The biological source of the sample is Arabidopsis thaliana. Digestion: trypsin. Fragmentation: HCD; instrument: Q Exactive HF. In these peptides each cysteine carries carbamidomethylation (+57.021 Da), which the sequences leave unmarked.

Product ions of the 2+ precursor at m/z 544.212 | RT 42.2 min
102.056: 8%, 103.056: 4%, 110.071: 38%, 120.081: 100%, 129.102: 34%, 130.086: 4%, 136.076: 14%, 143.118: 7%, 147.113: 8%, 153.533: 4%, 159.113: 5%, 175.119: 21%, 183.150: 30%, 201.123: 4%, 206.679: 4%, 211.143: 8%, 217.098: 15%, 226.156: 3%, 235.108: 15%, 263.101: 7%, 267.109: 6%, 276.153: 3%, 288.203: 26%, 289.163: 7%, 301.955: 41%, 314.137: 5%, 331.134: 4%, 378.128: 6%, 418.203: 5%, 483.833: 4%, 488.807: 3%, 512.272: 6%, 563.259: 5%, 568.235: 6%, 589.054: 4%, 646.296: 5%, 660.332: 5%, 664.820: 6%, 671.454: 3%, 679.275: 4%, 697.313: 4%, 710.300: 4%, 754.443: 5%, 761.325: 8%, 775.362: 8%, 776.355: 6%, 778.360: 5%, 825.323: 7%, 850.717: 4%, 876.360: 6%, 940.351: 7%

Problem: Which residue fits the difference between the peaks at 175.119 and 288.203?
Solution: Gap of 113.084 observed, consistent with residue mass 113.084 for leucine or isoleucine (L/I).

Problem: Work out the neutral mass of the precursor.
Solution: Take the m/z, subtract 1.00728, multiply what remains by 2, and you get 1086.409 Da.

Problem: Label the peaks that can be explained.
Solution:
* 175.119 = y1
* 288.203 = y2
* 563.259 = y4
* 710.300 = y5
* 825.323 = y6
* 940.351 = y7
* 263.101 = b2
* 378.128 = b3
* 646.296 = y5-CH4SO
* 761.325 = y6-CH4SO
* 235.108 = a2
* 120.081 = imm. F

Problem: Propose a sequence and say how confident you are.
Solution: FDDM(+15.99)CDLR
Match confidence: 0.99

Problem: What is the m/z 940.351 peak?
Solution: At m/z 940.351: y7, corresponding to the last 7 residues (DDMCDLR), charge 1+.

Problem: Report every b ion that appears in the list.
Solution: b2 and b3.

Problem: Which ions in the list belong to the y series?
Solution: y1, y2, y4, y5, y6 and y7.